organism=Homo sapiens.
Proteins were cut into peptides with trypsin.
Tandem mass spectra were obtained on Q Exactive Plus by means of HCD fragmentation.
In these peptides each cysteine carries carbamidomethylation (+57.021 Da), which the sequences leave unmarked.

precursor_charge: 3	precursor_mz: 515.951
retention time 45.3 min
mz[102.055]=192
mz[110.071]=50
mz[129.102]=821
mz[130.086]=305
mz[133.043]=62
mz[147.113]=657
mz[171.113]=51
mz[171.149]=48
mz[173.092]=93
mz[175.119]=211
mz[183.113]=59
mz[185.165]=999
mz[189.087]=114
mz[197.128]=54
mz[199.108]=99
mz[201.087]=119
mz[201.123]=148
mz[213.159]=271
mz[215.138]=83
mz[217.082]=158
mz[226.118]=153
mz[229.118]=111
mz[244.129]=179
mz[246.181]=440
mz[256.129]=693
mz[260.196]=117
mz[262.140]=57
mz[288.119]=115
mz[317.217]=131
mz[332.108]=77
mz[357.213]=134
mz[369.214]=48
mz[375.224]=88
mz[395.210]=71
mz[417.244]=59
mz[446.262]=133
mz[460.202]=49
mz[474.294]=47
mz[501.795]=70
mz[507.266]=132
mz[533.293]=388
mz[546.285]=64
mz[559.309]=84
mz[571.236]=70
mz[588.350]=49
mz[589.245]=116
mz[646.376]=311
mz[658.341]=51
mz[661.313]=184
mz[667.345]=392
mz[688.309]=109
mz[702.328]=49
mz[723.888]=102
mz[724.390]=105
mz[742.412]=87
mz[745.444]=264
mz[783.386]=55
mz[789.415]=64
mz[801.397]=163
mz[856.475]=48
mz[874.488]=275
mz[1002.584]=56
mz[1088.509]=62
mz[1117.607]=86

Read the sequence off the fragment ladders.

The precursor's neutral mass is 1544.831 Da, given m/z 515.951 and charge 3+.

y series, C-terminal residue first, counted from water plus a proton (19.018):
y1 147.113: +128.095 = K
y2 246.181: +99.068 = V
y3 375.224: +129.043 = E
y4 446.262: +71.038 = A
y5 533.293: +87.031 = S
y6 646.376: +113.083 = L/I
y7 745.444: +99.068 = V
y8 874.488: +129.044 = E
y9 1002.584: +128.096 = K
y10 1117.607: +115.023 = D
Going from the last y ion to the whole peptide (MH+): 428.23 = unidentified residues

Here is the b series, read from the N-terminus and starting from a proton (1.007):
b2 213.159: +212.152 = tentatively L/I + V, order unknown
b ion 801.397: +588.238 = unidentified residues

The complement of y 1117.607 lies 216.08 from b 213.159: tentatively D + T, or E + S, order unknown

Putting the steps together: (212.152 Da)(216.08 Da)DKEVLSAEVK. This is not a full sequence. Each L may be isoleucine.

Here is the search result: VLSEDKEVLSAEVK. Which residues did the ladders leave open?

VL weighs 212.152, for the gap of 212.152.
SE weighs 216.075, for the gap of 216.08.
Whole peptide: calculated 1544.830 Da, measured 1544.831.

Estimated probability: 99%
Fragment ions: imm(E) = 102.055 | y1-H2O = 129.102 | y1-NH3 = 130.086 | y1 = 147.113 | AE-CO internal = 173.092 | LS-H2O internal = 183.113 | a2 = 185.165 | SE-CO internal = 189.087 | AE internal = 201.087 | LS internal = 201.123 | b2 = 213.159 | SE internal = 217.082 | EV internal = 229.118 | DK internal = 244.129 | y2 = 246.181 | SAE internal = 288.119 | SED internal = 332.108 | y3-H2O = 357.213 | y3 = 375.224 | y4 = 446.262 | SEDK internal = 460.202 | y9++ = 501.795 | y5 = 533.293 | y10++ = 559.309 | y6 = 646.376 | y12-H2O++ = 658.341 | y12++ = 667.345 | y13++ = 723.888 | y13++ M+1 = 724.390 | y7 = 745.444 | b7-H2O = 783.386 | b7 = 801.397 | y8-H2O = 856.475 | y8 = 874.488 | y9 = 1002.584 | y10 = 1117.607